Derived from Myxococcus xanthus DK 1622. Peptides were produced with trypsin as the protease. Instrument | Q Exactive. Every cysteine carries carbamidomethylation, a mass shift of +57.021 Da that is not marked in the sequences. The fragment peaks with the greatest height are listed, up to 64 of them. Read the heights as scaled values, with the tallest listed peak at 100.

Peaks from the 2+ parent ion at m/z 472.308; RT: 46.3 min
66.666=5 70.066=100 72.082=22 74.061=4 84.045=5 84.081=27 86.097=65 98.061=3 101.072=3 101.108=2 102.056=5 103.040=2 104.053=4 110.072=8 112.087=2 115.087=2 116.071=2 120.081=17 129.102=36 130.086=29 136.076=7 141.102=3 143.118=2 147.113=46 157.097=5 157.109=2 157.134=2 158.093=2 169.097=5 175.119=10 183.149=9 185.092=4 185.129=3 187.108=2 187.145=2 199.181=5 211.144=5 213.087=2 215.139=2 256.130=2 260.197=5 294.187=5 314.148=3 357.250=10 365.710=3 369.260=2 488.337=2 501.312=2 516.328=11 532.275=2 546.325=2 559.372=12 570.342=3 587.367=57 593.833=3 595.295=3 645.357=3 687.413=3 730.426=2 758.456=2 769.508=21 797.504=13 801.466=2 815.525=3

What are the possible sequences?
RLVFAPLK
Confidence: near certain
Other possibilities: none close

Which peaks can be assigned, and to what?
imm. P (70.066), imm. V (72.082), imm. K-NH3 (84.081), imm. L/I (86.097), imm. K (101.108), imm. R-NH3 (112.087), imm. F (120.081), y1-H2O (129.102), y1-NH3 (130.086), int(AP-CO) (141.102), y1 (147.113), int(AP) (169.097), int(PL-CO) (183.149), int(PL) (211.144), y2 (260.197), b5++ (294.187), y3 (357.250), b3 (369.260), a4 (488.337), b4 (516.328), a5 (559.372), b5-NH3 (570.342), b5 (587.367), a7 (769.508), b7 (797.504)